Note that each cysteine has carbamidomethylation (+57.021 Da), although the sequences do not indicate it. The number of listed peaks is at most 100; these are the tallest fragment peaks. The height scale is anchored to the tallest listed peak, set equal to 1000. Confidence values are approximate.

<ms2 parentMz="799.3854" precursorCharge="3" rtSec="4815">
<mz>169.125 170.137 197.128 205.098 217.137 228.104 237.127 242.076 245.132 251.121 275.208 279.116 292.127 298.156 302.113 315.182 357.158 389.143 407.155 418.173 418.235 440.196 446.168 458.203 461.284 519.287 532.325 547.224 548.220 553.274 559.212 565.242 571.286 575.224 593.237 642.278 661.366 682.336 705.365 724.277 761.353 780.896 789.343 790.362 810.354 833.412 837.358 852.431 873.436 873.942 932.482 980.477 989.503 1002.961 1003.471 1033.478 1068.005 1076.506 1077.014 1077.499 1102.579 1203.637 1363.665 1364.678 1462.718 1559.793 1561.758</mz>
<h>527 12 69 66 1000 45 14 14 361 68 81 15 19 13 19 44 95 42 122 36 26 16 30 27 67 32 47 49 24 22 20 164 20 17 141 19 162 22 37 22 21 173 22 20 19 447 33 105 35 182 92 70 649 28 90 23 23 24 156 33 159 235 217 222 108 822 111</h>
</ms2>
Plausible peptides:
* IMFGSDWPVCTLGVGDEAWKK | 0.99
Formula: C109H162N26O31S2 | Calculated mass: 2395.1341 Da | Explained intensity: 71% | Taxon: Sordaria macrospora | Neutral mass: 2395.134 Da | Residues whose order the peaks leave open: I1-M2, F3-D6, G15-D16
Identified fragments: 197.128 internal PV, 205.098 internal FG, 217.137 a2, 245.132 b2, 251.121 internal MF-CO, 275.208 y2, 279.116 internal MF, 292.127 internal FGS, 302.113 internal DW, 315.182 internal WK, 357.158 internal PVC, 389.143 internal SDW, 407.155 internal FGSD, 446.168 internal GSDW, 458.203 internal PVCT, 461.284 y3, 532.325 y4, 571.286 internal PVCTL, 661.366 y5, 682.336 y12 2+, 833.412 y7, 837.358 b7, 873.436 y15 2+, 932.482 y8, 989.503 y9, 1033.478 b9, 1068.005 y19-NH3 2+, 1076.506 y19 2+, 1102.579 y10, 1203.637 y11, 1363.665 y12, 1364.678 y12 isotope, 1462.718 y13, 1559.793 y14

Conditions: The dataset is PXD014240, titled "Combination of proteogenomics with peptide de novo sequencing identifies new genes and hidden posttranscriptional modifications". Origin (species): Sordaria macrospora. Experimental condition: strain: R19027 (wild type); genotype: wild type; genome: PRJNA391581; material: mycelium; time: 7 days; medium: BMM liquid medium; method: trypsin digestion, pH 8. Protease used: trypsin.